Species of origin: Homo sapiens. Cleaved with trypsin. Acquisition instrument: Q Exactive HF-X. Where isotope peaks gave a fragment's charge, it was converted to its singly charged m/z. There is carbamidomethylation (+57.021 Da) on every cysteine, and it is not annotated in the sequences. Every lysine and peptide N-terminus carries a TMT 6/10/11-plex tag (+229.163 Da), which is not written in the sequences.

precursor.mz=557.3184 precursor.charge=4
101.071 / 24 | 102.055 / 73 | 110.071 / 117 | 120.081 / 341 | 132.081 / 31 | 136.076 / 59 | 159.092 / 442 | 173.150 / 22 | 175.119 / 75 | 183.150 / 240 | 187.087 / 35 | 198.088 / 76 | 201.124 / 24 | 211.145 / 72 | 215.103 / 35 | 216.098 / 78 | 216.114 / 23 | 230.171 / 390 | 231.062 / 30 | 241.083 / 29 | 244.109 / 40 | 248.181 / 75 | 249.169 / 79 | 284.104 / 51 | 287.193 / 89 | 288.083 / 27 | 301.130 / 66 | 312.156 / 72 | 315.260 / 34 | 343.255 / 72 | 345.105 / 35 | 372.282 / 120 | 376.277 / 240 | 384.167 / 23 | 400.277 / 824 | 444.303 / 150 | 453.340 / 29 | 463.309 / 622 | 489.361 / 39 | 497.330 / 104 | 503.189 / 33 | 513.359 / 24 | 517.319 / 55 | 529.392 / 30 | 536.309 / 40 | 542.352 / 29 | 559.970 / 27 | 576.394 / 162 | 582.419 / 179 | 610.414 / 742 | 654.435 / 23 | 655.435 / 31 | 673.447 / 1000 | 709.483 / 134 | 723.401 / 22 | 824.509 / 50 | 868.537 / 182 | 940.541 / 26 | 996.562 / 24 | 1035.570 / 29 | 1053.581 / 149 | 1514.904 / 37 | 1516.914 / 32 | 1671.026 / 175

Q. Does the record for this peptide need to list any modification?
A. No, nothing to report.

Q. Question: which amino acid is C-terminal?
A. Lysine, written K.

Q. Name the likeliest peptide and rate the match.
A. GLPLVDDGGWNTVPISK [99%]

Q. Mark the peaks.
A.
159.092: imm(W)
183.150: LP-CO internal
198.088: NT-H2O internal
201.124: TV internal
211.145: LP internal
215.103: VD internal
216.098: NT internal
216.114: GW-CO internal
230.171: tag ion
231.062: DD internal
244.109: GW internal
287.193: b1
288.083: DDG internal
301.130: WN internal
345.105: DDGG internal
372.282: a2
376.277: y1
400.277: b2
463.309: y2
497.330: b3
576.394: y3
582.419: a4
610.414: b4
655.435: y4-H2O
673.447: y4
709.483: b5
824.509: b6
996.562: b8
1035.570: b9-H2O
1053.581: b9

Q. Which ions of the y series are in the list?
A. y1, y2, y3 and y4.

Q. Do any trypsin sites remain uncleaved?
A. No, none.

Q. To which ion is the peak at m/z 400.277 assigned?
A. m/z 400.277 represents b2, namely the first 2 residues (GL), charge 1+.

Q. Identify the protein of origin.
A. Eukaryotic translation initiation factor 4 gamma 1 (EIF4G1, Q04637), residues 1043 to 1059.